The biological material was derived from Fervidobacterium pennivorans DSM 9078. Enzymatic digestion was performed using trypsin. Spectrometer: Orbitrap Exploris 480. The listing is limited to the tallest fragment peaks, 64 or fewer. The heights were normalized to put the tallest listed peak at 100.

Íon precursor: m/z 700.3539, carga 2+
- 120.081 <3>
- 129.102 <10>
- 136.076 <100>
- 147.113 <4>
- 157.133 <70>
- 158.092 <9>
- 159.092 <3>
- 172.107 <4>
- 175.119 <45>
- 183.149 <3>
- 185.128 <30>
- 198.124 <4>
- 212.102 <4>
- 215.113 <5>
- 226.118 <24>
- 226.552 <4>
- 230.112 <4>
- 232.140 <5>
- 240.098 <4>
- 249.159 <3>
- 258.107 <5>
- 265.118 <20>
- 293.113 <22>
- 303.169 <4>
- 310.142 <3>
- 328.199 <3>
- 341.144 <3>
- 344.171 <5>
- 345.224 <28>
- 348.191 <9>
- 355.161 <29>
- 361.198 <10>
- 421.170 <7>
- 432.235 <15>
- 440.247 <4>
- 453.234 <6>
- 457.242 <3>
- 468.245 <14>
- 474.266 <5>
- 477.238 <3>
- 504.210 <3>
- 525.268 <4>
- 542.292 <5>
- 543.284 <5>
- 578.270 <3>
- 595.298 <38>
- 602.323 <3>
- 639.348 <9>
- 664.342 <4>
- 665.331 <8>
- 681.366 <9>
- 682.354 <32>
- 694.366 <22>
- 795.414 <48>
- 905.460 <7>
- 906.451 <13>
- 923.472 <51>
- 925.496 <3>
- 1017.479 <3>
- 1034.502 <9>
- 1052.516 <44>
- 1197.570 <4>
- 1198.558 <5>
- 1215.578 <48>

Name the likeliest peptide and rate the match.
AIYEQTVYAWR
Probability correct: 99%
Runners-up: none

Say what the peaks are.
Imm-Y 136.076; a2 157.133; y1-NH3 158.092; Imm-W 159.092; y1 175.119; b2 185.128; internal QT-H2O 212.102; internal QT 230.112; internal EQ-H2O 240.098; internal EQ 258.107; internal YE-CO 265.118; internal YE 293.113; y2-NH3 344.171; b3 348.191; y2 361.198; internal YEQ 421.170; y3 432.235; y7-H2O++ 453.234; b4 477.238; y4-NH3 578.270; y4 595.298; y5 694.366; y6 795.414; y7-H2O 905.460; y7-NH3 906.451; y7 923.472; y8-H2O 1034.502; y8 1052.516; y9-H2O 1197.570; y9-NH3 1198.558; y9 1215.578

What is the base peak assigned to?
The peak at m/z 136.076 belongs to Imm-Y, i.e. the immonium ion of tyrosine.